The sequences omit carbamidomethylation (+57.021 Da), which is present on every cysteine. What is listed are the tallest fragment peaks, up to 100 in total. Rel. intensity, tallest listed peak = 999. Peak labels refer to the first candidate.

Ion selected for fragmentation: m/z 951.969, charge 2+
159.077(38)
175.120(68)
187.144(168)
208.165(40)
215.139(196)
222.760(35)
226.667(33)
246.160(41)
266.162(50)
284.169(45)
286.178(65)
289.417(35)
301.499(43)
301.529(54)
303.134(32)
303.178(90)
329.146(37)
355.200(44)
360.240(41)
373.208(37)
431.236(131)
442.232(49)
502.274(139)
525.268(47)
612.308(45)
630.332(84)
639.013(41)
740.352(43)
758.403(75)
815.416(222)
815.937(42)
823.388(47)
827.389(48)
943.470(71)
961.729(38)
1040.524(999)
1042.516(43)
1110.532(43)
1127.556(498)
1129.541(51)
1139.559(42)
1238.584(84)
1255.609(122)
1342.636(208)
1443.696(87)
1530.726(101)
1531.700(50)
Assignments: 175.120: y1 | 303.178: y3 | 431.236: y5 | 502.274: y6 | 630.332: y7 | 815.416: y10 | 943.470: y11 | 1040.524: y12 | 1127.556: y13 | 1255.609: y14 | 1342.636: y15 | 1443.696: y16 | 1530.726: y17 | 215.139: b2 | 286.178: b3 | 373.208: b4 | 1110.532: y13-17 | 1238.584: y14-17 | 355.200: b4-18 | 442.232: b5-18 | 187.144: a2 | 159.077: internal AS
Matches:
1) TLASSTSQSPQGGAQAGAGAR	99%
Calculated monoisotopic mass: 1901.9191 Da
Intensity explained: 76%
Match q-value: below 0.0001
Observed mass: 1901.923 Da
Residues whose order the peaks leave open: T1-L2, G12-A14, G17-A18, G19-A20

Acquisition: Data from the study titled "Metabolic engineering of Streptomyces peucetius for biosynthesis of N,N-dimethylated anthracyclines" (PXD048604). Source organism: Streptomyces peucetius subsp. caesius. Enzyme used for proteolysis: trypsin. For these measurements the instrument was Q Exactive HF and fragmentation was done by HCD.